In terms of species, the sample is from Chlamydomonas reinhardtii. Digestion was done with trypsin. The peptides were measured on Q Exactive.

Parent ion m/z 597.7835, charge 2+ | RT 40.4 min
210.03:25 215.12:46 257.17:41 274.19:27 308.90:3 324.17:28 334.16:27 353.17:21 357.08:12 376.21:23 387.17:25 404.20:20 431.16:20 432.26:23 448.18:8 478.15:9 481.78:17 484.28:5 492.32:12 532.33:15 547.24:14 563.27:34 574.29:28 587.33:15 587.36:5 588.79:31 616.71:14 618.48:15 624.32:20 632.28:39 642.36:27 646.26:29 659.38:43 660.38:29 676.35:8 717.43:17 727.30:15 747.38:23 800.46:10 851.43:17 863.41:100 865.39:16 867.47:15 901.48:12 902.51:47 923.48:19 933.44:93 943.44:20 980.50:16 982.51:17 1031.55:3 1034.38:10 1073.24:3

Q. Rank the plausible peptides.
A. NFADAIEC[Carbamidomethyl]VR
Confidence: confident

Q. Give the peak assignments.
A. 274.19 = y2, 563.27 = y4, 676.35 = y5, 747.38 = y6, 933.44 = y8, 448.18 = b4, 431.16 = b4-NH3, 588.79 = precursor-H2O++

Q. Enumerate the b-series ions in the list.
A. b4.

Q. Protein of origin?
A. Peptidase M16C associated domain-containing protein (CHLRE_01g020918v5, A0A2K3E651), residues 1047 to 1056.

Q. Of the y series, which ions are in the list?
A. y2, y4, y5, y6 and y8.